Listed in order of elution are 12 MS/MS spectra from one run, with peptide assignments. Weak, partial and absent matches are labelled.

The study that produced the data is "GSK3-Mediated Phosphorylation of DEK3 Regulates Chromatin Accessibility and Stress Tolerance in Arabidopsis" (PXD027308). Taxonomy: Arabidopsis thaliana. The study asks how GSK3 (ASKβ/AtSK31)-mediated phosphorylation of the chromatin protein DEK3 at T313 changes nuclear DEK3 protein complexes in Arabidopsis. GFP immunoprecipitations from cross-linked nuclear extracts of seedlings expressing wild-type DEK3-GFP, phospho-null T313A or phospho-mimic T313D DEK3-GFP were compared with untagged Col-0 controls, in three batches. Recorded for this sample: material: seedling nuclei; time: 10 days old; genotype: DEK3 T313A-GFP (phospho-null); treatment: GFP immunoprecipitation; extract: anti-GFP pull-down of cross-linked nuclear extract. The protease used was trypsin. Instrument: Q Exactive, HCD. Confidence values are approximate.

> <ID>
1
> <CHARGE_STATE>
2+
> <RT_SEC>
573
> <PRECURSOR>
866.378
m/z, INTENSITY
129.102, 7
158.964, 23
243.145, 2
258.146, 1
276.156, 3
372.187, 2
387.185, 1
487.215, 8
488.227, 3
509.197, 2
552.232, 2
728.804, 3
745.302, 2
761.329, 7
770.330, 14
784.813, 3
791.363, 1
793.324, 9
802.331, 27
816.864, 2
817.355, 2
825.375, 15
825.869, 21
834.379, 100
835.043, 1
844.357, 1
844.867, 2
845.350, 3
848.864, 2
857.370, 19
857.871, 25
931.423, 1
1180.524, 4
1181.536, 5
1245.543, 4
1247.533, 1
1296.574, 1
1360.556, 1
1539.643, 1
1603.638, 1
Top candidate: KNEDNAETQKM[Oxidation]EEK, carrying a sodium ion in place of a proton (+21.982 Da) at an undetermined site
Chance of being right: 90%
Also possible: none
Fragment ions:
y1-H2O 129.102
b2 243.145
y2-H2O 258.146
y2 276.156
b3 372.187
y3-H2O 387.185
b4 487.215
y4 552.232
b12(2+) 728.804
y12(2+) 745.302
y13-CH4SO(2+) 770.330
b13-NH3(2+) 784.813
y6-NH3 791.363
b13(2+) 793.324
y13(2+) 802.331
precursor-CH4SO(2+) 834.379
precursor-H2O(2+) 857.370
precursor-NH3(2+) 857.871
b10 1180.524
y10-CH4SO 1181.536
y10 1245.543
y11-CH4SO 1296.574
y11 1360.556
y13-CH4SO 1539.643
y13 1603.638

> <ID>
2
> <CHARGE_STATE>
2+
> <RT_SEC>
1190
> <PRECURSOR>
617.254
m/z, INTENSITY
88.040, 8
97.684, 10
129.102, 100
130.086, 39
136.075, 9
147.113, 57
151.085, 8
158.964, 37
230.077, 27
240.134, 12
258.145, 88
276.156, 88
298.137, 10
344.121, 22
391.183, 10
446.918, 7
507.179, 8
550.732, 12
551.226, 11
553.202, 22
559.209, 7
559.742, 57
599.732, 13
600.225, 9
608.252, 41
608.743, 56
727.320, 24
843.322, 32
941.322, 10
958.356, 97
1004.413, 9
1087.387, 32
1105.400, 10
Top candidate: DNNYAKDDEK, carrying a sodium ion in place of a proton (+21.982 Da) at an undetermined site
Chance of being right: 90%
Also possible: none
Fragment ions:
a1 88.040
y1-H2O 129.102
y1-NH3 130.086
Y immonium 136.075
y1 147.113
b2 230.077
y2-H2O 258.145
y2 276.156
b3 344.121
y3 391.183
b4 507.179
y9-H2O(2+) 550.732
y9-NH3(2+) 551.226
y9(2+) 559.742
precursor-H2O(2+) 608.252
precursor-NH3(2+) 608.743
y6 727.320
b7 843.322
b8-NH3 941.322
b8 958.356
y8 1004.413
b9 1087.387

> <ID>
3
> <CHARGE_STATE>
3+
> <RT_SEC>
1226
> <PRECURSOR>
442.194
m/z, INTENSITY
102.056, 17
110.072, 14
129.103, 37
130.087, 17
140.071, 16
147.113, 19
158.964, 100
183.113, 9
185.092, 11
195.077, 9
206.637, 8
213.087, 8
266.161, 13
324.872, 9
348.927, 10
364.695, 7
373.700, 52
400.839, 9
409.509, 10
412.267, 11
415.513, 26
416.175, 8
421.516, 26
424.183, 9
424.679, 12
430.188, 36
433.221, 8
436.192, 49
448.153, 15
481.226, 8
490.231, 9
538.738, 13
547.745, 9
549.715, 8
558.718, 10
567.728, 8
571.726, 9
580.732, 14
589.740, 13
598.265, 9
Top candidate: ETDITEADHKK + a calcium ion in place of two protons (+37.947 Da) (site open)
Chance of being right: 90%
Also possible: none
Fragment ions:
a1 102.056
H immonium 110.072
y1-H2O 129.103
y1-NH3 130.087
y1 147.113
y3(2+) 206.637
b2-H2O 213.087
y3 412.267
y7-H2O(2+) 424.679
precursor-H2O(3+) 436.192
y8-H2O(2+) 481.226
y8(2+) 490.231
y9-H2O(2+) 538.738
y9(2+) 547.745
b10-H2O(2+) 580.732
b10(2+) 589.740
y10(2+) 598.265

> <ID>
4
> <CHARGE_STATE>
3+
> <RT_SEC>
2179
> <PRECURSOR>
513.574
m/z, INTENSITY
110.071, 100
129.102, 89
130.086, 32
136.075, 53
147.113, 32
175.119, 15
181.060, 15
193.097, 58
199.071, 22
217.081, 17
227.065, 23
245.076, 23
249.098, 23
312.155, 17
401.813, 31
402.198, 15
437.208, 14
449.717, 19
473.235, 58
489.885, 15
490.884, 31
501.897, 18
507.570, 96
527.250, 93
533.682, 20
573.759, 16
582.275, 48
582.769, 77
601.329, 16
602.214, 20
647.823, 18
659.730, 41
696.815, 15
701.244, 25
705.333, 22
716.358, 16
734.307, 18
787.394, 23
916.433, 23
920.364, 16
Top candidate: EDIQHEADKAN[Ammonia-loss]GTK
Chance of being right: 70%
Also possible: another sequence or form (confidence 30%)
Fragment ions:
H immonium 110.071
y1-H2O 129.102
y1-NH3 130.086
y1 147.113
a2 217.081
b2-H2O 227.065
b2 245.076
y4 402.198
y9-H2O(2+) 449.717
y5 473.235
precursor-H2O(3+) 507.570
y10(2+) 527.250
y11-H2O(2+) 582.275
y11-NH3(2+) 582.769
y6 601.329
y12(2+) 647.823
y13(2+) 705.333
y7 716.358
b6-H2O 734.307
y8 787.394
y9 916.433

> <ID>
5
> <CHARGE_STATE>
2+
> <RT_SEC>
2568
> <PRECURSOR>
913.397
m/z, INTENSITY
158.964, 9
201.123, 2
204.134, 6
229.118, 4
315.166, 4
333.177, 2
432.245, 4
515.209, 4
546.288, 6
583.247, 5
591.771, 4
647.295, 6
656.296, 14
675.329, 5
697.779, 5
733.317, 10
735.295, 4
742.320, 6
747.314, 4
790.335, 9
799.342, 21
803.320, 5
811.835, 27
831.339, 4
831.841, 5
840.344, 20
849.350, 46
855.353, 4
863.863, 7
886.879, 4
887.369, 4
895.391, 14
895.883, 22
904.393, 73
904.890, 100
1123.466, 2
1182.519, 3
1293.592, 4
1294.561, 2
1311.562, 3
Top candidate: VENGDENKQVENVEGK plus a calcium ion in place of two protons (+37.947 Da), site not determined
Chance of being right: 90%
Also possible: none
Fragment ions:
a2 201.123
y2 204.134
b2 229.118
a3 315.166
y3 333.177
y4 432.245
b5 515.209
y5 546.288
y10(2+) 591.771
y11-H2O(2+) 647.295
y11(2+) 656.296
b12(2+) 697.779
y13-H2O(2+) 733.317
y13(2+) 742.320
b13(2+) 747.314
y14-H2O(2+) 790.335
y14(2+) 799.342
b14-NH3(2+) 803.320
b14(2+) 811.835
b15-H2O(2+) 831.339
b15-H2O(2+) iso1 831.841
b15(2+) 840.344
y15-NH3(2+) 855.353
y15(2+) 863.863
precursor-H2O(2+) 904.393
precursor-NH3(2+) 904.890
y11-NH3 1294.561

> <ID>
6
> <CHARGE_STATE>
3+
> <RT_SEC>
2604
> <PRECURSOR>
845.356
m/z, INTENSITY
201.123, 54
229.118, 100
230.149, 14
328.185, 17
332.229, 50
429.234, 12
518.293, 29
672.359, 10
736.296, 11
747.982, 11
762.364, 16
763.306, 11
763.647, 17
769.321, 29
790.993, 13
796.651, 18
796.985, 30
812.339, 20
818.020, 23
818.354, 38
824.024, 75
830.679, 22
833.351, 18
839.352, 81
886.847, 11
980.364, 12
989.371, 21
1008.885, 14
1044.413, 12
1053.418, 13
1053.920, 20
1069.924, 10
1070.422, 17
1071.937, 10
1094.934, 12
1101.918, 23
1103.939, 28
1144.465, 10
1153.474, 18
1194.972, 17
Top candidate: VEVTKDEGQAEATNM[Oxidation]DEDADGKK + a calcium ion in place of two protons (+37.947 Da) (site open)
Chance of being right: 40%
Also possible: another sequence or form (confidence 60%)
Fragment ions:
a2 201.123
b2 229.118
internal TK 230.149
b3 328.185
y3 332.229
b4 429.234
y5 518.293
b6 672.359
y20(3+) 736.296
y7 762.364
y21(3+) 769.321
precursor-CH4SO(3+) 824.024
precursor-H2O(3+) 839.352
b16(2+) 886.847
y18-H2O(2+) 980.364
y18(2+) 989.371
b18(2+) 1008.885
b19(2+) 1044.413
y19(2+) 1053.418
y19(2+) iso1 1053.920
y20-CH4SO(2+) 1071.937
y20-H2O(2+) 1094.934
b20(2+) 1101.918
y20(2+) 1103.939
y21-H2O(2+) 1144.465
y21(2+) 1153.474

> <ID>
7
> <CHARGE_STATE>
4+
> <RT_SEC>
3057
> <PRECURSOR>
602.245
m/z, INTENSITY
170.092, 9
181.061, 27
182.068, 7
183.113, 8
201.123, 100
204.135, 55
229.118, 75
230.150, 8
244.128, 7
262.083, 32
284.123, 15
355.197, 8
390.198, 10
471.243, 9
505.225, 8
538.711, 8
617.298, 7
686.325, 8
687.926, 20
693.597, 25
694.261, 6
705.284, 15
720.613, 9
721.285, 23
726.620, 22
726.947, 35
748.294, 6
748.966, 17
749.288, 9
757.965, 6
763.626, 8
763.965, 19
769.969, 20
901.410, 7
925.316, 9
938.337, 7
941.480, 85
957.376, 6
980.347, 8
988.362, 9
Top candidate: VEVTKDEGQAEATNM[Oxidation]DEDADGK with a calcium ion in place of two protons (+37.947 Da); the site is not settled
Chance of being right: 40%
Also possible: another sequence or form (confidence 60%)
Fragment ions:
a2 201.123
y2 204.135
b2 229.118
internal TK 230.150
internal NM[Oxidation] 262.083
y4 390.198
y5 505.225
y19(3+) 693.597
y20(3+) 726.620
y7 749.288
y17(2+) 925.316

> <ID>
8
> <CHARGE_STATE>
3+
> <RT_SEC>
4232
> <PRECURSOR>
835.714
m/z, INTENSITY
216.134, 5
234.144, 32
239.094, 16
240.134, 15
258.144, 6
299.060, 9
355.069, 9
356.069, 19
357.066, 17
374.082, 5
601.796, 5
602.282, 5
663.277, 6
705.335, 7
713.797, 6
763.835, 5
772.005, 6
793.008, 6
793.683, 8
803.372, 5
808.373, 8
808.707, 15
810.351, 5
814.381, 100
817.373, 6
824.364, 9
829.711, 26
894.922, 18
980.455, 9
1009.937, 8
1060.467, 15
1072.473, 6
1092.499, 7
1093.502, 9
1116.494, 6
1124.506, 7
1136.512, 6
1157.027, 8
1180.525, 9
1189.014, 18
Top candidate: KEQTDDGVSVEDTVM[Oxidation]KENVESK with a sodium ion in place of a proton (+21.982 Da); the site is not settled
Chance of being right: 90%
Also possible: none
Fragment ions:
y2-H2O 216.134
y2 234.144
b2-H2O 240.134
b2 258.144
b5 602.282
b12(2+) 663.277
y6 705.335
b13(2+) 713.797
y21(3+) 793.008
y14-NH3(2+) 808.373
precursor-CH4SO(3+) 814.381
precursor-H2O(3+) 829.711
y16(2+) 894.922
y8 980.455
y18(2+) 1009.937
y19(2+) 1060.467
y20-CH4SO(2+) 1092.499
y20(2+) 1124.506
b20(2+) 1136.512
y21-NH3(2+) 1180.525
y21(2+) 1189.014

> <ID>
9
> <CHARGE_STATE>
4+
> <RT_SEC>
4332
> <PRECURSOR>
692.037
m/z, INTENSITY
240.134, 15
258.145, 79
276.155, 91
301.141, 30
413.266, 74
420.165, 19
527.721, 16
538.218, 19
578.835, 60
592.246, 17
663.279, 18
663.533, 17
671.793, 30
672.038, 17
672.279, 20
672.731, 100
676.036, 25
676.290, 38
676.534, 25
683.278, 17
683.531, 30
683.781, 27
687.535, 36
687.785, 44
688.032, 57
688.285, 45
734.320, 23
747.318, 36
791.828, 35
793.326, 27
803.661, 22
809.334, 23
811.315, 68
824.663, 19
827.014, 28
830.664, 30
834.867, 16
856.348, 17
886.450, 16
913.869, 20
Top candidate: DGNTGDIKEEGTLVDEDKGTDM[Oxidation]DEK with a calcium ion in place of two protons (+37.947 Da) (unlocalised)
Chance of being right: 40%
Also possible: another sequence or form (confidence 60%)
Fragment ions:
y2-H2O 258.145
y2 276.155
y9(2+) 527.721
y4 538.218
y10(2+) 592.246
y24(4+) 663.279
y24(4+) iso1 663.533
precursor-CH4SO(4+) 676.036
precursor-CH4SO(4+) iso1 676.290
precursor-H2O(4+) 687.535
precursor-NH3(4+) 687.785
precursor-NH3(4+) iso1 688.032
precursor-NH3(4+) iso2 688.285
b14(2+) 734.320
y13-NH3(2+) 747.318
b15(2+) 791.828
y21(3+) 793.326
y7 811.315
y22(3+) 827.014
b23(3+) 830.664
y15(2+) 834.867
b16(2+) 856.348
b17(2+) 913.869

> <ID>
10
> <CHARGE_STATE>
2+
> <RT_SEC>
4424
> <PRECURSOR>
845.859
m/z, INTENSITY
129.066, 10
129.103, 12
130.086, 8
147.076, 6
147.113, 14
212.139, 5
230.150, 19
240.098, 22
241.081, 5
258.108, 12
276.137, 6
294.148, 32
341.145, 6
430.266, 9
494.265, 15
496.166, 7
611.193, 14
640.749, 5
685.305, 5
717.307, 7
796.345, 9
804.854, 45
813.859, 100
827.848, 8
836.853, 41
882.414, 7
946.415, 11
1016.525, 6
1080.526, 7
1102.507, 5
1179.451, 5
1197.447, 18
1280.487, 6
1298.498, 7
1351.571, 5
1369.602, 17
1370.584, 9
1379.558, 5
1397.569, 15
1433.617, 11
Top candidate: EQTDDGVSVEDTVM[Oxidation]K + a sodium ion in place of a proton (+21.982 Da) (site open)
Chance of being right: 90%
Also possible: none
Fragment ions:
y1-H2O 129.103
y1-NH3 130.086
y1 147.113
y2-CH4SO 230.150
b2-H2O 240.098
b2-NH3 241.081
b2 258.108
y2-H2O 276.137
y2 294.148
b3-H2O 341.145
y4-CH4SO 430.266
y4 494.265
b4 496.166
b5 611.193
y13-CH4SO(2+) 685.305
y13(2+) 717.307
precursor-CH4SO(2+) 813.859
precursor-H2O(2+) 836.853
y10-CH4SO 1016.525
y10 1080.526
b11-H2O 1179.451
b11 1197.447
b12-H2O 1280.487
b12 1298.498
y13-CH4SO 1369.602
b13-H2O 1379.558
b13 1397.569
y13 1433.617

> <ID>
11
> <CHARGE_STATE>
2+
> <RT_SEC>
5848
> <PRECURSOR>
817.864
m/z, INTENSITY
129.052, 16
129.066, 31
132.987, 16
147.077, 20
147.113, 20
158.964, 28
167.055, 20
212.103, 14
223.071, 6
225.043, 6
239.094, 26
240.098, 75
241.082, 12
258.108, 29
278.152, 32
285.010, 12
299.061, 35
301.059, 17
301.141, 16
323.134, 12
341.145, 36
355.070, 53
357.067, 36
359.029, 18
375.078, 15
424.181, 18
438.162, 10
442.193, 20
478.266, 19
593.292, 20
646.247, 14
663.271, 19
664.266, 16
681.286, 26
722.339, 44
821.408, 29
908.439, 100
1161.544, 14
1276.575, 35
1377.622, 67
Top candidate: EQTDD[Dehydrated]GVSVEDTVMK
Chance of being right: 50%
Also possible: EQTD[Dehydrated]DGVSVEDTVMK (confidence 35%); another sequence or form (confidence 15%)
The site of the modification is ambiguous.
Fragment ions, assuming the first:
y1 147.113
b2-H2O 240.098
b2-NH3 241.082
b2 258.108
y2 278.152
b3-H2O 341.145
y4 478.266
y5 593.292
y6 722.339
y7 821.408
y8 908.439
y11 1161.544
y12 1276.575
y13 1377.622

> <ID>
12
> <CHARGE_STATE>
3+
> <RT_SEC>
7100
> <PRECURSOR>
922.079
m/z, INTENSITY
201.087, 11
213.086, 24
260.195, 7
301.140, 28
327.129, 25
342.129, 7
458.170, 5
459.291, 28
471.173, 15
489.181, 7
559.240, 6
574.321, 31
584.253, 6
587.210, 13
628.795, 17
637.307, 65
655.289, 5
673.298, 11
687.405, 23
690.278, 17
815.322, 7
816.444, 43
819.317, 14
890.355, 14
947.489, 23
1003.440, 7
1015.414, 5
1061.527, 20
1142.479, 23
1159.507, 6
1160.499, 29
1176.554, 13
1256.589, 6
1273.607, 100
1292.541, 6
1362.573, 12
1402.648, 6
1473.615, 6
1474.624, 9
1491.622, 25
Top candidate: ETQ[Deamidated]ELAKDEDMAEPDNMEIDAQIK
Chance of being right: 98%
Also possible: none
Monoisotopic mass: 2763.2103 Da
Fragment ions:
internal AE 201.087
b2-H2O 213.086
y2 260.195
internal PDN 327.129
b3-H2O 342.129
internal PDNM 458.170
y4 459.291
b4-H2O 471.173
b4 489.181
y5 574.321
b5-H2O 584.253
internal PDNME 587.210
y11-NH3(2+) 628.795
y11(2+) 637.307
b6-H2O 655.289
b6 673.298
y6 687.405
y7 816.444
y8 947.489
y9 1061.527
b10-H2O 1142.479
b10 1160.499
y10 1176.554
y11-NH3 1256.589
y11 1273.607
b12 1362.573
y12 1402.648
b13-H2O 1473.615
b13-H2O iso1 1474.624
b13 1491.622